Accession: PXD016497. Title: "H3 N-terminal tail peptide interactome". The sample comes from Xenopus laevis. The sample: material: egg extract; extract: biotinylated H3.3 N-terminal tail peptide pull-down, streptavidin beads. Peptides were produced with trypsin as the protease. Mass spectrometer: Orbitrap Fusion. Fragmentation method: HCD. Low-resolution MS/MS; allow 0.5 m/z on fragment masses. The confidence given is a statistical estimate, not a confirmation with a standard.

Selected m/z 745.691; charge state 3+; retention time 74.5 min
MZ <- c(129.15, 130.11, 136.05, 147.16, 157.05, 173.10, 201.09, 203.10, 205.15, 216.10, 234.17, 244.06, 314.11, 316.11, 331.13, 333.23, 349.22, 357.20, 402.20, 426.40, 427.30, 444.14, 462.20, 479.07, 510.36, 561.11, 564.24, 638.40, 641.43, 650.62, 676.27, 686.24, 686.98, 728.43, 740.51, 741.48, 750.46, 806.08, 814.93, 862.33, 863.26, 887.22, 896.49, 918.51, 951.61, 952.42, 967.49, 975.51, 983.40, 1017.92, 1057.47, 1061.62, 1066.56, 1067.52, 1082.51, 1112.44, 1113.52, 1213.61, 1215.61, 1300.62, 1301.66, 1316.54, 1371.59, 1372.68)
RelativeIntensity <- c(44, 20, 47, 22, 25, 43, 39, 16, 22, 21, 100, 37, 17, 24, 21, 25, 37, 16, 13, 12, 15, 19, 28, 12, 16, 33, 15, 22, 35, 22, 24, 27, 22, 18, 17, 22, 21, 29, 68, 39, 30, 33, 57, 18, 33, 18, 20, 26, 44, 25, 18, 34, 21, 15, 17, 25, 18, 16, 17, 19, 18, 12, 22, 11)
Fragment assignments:
y1 +K 147.16
y2 +S 234.17
y3 +D 349.22
y4 +L 462.20
y5 +V 561.11
y6 +D 676.27
y7 +W 862.33
y8 +L 975.51
y9 +H 1112.44
y10 +T 1213.61
y11 +S 1300.62
y11(2+) 650.62
y12 +A 1371.59
y12(2+) 686.24
y13(2+) +Q 750.46
y14(2+) +E 814.93
y15(2+) +Y 896.49
y17(2+) +DQ 1017.92
y18(2+) +S 1061.62
b2 +LS 201.09
b3 +D 316.11
b4 +Q 444.14
b15(2+) 887.22
y1-H2O 129.15
y2-H2O 216.10
y3-H2O 331.13
y13-H2O(2+) 741.48
y14-H2O(2+) 806.08
y16-H2O(2+) 951.61
a2 173.10
imm. Y 136.05
y9 M+1 1113.52
y11 M+1 1301.66
y12 M+1 1372.68
Candidates, best first:
* LSDQYEQASTHLWDVLDSK (confident)
Mods: none | Molecular formula: C98H147N25O35 | Share of listed intensity explained: 64% | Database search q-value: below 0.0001 | Neutral mass: 2234.051 Da | Order not shown by the fragments: none